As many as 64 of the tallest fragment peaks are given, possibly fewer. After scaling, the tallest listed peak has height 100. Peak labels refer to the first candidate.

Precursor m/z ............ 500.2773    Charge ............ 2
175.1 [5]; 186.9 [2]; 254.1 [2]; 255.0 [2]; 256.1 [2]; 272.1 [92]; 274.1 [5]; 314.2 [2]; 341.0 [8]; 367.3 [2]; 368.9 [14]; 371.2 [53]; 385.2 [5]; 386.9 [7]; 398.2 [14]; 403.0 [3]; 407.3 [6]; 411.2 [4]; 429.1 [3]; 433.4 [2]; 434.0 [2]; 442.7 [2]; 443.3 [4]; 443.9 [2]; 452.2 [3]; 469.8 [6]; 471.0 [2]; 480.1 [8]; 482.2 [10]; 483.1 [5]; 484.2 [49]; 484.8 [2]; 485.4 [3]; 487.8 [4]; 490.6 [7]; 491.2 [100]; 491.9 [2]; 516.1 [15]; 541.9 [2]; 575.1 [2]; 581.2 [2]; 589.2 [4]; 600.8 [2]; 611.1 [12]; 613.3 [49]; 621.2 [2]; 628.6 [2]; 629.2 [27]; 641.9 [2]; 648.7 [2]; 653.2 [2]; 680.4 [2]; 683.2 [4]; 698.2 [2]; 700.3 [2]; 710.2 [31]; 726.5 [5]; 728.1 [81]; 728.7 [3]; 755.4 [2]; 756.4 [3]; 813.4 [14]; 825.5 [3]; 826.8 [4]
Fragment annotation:
| m/z | ion |
|---|---|
| 175.1 | y1 +R |
| 272.1 | y2 +P |
| 371.2 | y3 +V |
| 484.2 | y4 +L |
| 613.3 | y5 +E |
| 726.5 | y6 +L |
| 813.4 | y7 +S |
| 407.3 | y7++ |
| 186.9 | b2 +AD |
| 274.1 | b3 +S |
| 516.1 | b5 +LE |
| 629.2 | b6 +L |
| 825.5 | b8 +VP |
| 254.1 | y2-H2O |
| 398.2 | y7-H2O++ |
| 611.1 | b6-H2O |
| 700.3 | a7 |
| 491.2 | prec-H2O++ |
Peptide candidates:
  ADSLELVPR | very high
Chemical formula: C43H74N12O15
Backbone bonds with an ion: 7 of 8
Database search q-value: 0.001
From protein: Thermosome subunit beta (thsB, Q9HNI0)
Protein positions: 443-451
Taxon: Halobacterium salinarum
Neutral mass: 998.540 Da

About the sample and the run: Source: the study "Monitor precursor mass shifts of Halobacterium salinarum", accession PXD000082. Organisms in this study: Halobacterium salinarum and Homo sapiens. The study monitors systematic precursor mass shifts in high-resolution LC-MS/MS proteomics data, using tryptic digests of Halobacterium salinarum NRC-1 lysates, including a gas vesicle-depleted lysate, and human lung adenocarcinoma cell line lysates. This run is a gas vesicle-depleted lysate of H. salinarum NRC-1. Sample details: strain: NRC-1; material: gas vesicle-depleted cell lysate; medium: complex Halobacterium medium with trace metals (CM+). The digest was prepared with trypsin. Measured on LTQ Orbitrap (CID). The fragment scans are low resolution (about ±0.5 m/z).